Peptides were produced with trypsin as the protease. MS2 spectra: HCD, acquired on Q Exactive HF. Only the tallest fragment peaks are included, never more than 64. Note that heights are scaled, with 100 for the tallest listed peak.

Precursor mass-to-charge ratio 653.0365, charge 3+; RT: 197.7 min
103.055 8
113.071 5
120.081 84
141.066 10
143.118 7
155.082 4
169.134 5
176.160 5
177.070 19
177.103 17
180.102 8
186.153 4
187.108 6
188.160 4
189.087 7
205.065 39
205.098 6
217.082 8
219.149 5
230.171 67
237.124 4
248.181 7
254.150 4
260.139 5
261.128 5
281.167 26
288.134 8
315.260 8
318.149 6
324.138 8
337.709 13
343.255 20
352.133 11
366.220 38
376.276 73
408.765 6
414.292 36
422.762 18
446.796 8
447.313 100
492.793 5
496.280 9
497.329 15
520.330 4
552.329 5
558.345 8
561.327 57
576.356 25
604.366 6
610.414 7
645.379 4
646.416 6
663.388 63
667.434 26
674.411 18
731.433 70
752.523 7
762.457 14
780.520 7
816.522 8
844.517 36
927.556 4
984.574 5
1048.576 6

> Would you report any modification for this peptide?
Yes (a TMT 6/10/11-plex tag on the N-terminus, oxidation on M3, oxidation on M7 and a TMT 6/10/11-plex tag on K14).

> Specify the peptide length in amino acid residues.
It contains 14 residues.

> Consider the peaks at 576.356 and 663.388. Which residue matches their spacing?
Gap of 87.032 observed, consistent with residue mass 87.032 for serine (S).

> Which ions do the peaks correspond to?
120.081: F immonium | 177.070: int M[+15.9949]G-CO | 177.103: int GF-CO | 187.108: int VS | 189.087: int SE-CO | 205.065: int M[+15.9949]G | 205.098: int GF | 217.082: int SE | 230.171: whole tag | 261.128: int M[+15.9949]L | 315.260: a_1 | 318.149: int M[+15.9949]LG | 343.255: b_1 | 352.133: int M[+15.9949]GF | 376.276: y_1 | 414.292: b_2 | 447.313: y_2 | 497.329: b_3-CH4SO | 558.345: y_3-H2O | 561.327: b_3 | 576.356: y_3 | 610.414: b_4-CH4SO | 645.379: y_4-H2O | 646.416: a_4 | 663.388: y_4 | 667.434: b_5-CH4SO | 674.411: b_4 | 731.433: b_5 | 762.457: y_5 | 780.520: b_6-CH4SO | 816.522: a_6 | 844.517: b_6 | 927.556: b_7-CH4SO | 984.574: b_8-CH4SO | 1048.576: b_8

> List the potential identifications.
[+229.1629]-LAM[+15.9949]LGIM[+15.9949]GFVSEAK[+229.1629] (prob. 99%)

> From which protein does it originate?
Light harvesting protein (Lhcf18, R1CV07), residues 203 to 216.

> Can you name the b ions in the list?
b1, b2, b3, b4, b5, b6 and b8.

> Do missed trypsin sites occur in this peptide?
Missed sites: 0.